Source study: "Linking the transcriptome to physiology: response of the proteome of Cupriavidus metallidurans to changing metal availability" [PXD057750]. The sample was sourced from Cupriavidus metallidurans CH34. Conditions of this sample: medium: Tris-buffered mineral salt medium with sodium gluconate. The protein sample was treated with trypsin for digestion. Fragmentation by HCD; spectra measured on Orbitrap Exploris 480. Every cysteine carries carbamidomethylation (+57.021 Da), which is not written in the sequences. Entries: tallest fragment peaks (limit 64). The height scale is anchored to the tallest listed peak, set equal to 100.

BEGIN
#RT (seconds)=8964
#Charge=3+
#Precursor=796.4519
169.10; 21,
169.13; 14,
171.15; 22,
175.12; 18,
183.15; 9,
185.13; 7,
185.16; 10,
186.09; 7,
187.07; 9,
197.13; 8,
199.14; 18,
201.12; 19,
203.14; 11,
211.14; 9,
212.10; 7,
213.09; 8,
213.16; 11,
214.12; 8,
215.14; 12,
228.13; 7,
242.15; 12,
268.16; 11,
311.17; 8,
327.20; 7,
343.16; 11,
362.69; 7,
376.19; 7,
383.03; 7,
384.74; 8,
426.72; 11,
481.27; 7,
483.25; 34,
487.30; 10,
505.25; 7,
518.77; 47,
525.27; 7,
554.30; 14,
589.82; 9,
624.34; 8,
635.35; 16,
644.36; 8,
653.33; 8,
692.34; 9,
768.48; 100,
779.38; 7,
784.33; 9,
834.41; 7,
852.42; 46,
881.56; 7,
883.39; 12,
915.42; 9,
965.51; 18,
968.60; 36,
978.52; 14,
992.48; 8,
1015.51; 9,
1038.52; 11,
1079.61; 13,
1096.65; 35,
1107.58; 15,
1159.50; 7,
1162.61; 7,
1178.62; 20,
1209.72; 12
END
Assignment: HLTVSDAQIAAAIQSIPAIAQLR [near certain]
Modified residues: none
Formula: C105H179N31O32
Precursor error: +0.3 ppm
Backbone bonds with an ion: 13 of 22
Protein: Periplasmic chaperone PpiD (ppiD, Q1LM65)
Protein positions: 106-128
Species: Cupriavidus metallidurans
Stretches of unproven order: H1-D6, P17-I19, A20-L22
Assigned peaks: 169.10 internal-PA, 175.12 y1, 183.15 internal-IP-28, 185.13 internal-IA, 187.07 internal-DA, 197.13 internal-LT-18, 201.12 internal-TV, 211.14 internal-IP, 215.14 internal-LT, 242.15 internal-QI, 327.20 internal-IAAA, 362.69 b7^2, 384.74 y7^2, 426.72 b8^2, 483.25 b9^2, 487.30 y4, 518.77 b10^2, 554.30 b11^2, 589.82 b12^2, 653.33 b6, 768.48 y7, 834.41 b8-18, 852.42 b8, 881.56 y8, 965.51 b9, 968.60 y9, 1096.65 y10, 1107.58 b11, 1178.62 b12, 1209.72 y11